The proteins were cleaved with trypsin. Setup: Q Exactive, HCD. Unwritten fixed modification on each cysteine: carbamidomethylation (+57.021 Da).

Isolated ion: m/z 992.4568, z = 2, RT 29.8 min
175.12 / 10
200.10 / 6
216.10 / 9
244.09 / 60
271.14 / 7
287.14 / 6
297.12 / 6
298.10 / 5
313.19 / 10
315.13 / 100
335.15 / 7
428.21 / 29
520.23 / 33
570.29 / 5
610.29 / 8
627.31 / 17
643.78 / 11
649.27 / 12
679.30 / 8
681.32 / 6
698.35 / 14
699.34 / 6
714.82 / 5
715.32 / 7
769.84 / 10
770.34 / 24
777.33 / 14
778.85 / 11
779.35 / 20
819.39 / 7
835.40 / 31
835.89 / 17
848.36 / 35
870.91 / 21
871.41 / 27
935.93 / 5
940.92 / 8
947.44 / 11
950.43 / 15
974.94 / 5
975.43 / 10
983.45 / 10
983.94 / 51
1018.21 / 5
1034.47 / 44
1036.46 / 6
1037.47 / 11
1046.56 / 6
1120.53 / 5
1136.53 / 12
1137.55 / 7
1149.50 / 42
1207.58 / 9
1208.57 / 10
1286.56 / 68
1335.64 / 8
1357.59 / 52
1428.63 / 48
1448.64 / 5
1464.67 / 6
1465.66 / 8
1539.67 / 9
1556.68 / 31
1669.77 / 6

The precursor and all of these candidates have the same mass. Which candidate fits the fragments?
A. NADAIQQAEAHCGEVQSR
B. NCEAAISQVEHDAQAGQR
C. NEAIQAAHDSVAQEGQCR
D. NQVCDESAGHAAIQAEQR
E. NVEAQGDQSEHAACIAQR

It is C, NEAIQAAHDSVAQEGQCR. Series b and y, matched ions: 1 for A, 2 for B, 31 for C, 2 for D and 1 for E.

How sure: very strong
Matched peaks:
- y_1, 175.12
- int QA, 200.10
- a_2, 216.10
- b_2, 244.09
- int QAA, 271.14
- a_3, 287.14
- b_3-H2O, 297.12
- b_3-NH3, 298.10
- int AIQ, 313.19
- b_3, 315.13
- y_2, 335.15
- b_4, 428.21
- y_4, 520.23
- b_6-NH3, 610.29
- b_6, 627.31
- y_11 2+, 643.78
- y_5, 649.27
- y_12 2+, 679.30
- b_7-NH3, 681.32
- b_7, 698.35
- y_13 2+, 714.82
- y_14-H2O 2+, 769.84
- y_14-NH3 2+, 770.34
- y_6, 777.33
- y_14 2+, 778.85
- y_14 2+ isotope, 779.35
- b_8, 835.40
- y_7, 848.36
- y_16 2+, 870.91
- y_16 2+ isotope, 871.41
- y_8, 947.44
- b_9, 950.43
- precursor-H2O 2+, 983.45
- precursor-NH3 2+, 983.94
- y_9, 1034.47
- b_10, 1037.47
- b_11, 1136.53
- y_10, 1149.50
- b_12, 1207.58
- y_11, 1286.56
- b_13, 1335.64
- y_12, 1357.59
- y_13, 1428.63
- b_14, 1464.67
- b_14 isotope, 1465.66
- y_14-NH3, 1539.67
- y_14, 1556.68
- y_15, 1669.77